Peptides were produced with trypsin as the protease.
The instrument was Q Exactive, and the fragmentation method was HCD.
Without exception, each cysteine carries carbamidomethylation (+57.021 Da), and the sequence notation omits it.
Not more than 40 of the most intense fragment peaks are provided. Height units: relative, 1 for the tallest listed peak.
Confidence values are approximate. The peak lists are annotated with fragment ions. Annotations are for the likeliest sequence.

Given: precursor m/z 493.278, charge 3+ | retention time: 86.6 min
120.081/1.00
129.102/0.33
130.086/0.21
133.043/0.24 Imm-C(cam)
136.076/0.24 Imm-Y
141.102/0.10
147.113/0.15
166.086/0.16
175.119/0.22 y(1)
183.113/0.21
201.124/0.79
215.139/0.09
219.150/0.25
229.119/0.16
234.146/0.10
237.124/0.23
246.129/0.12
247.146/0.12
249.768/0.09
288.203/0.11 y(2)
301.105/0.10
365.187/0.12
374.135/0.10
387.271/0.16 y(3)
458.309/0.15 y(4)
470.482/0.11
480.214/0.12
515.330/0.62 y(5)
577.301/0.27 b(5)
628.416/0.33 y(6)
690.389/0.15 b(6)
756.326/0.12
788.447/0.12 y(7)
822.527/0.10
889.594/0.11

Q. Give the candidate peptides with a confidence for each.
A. KYDAVICLGAVIR (almost certain)

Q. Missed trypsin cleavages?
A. Count: 1. Location: after K1.

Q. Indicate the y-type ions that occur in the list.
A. y1, y2, y3, y4, y5, y6 and y7.

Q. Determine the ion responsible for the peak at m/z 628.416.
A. That's y(6) at m/z 628.416, in other words the last 6 residues (LGAVIR), charge 1+.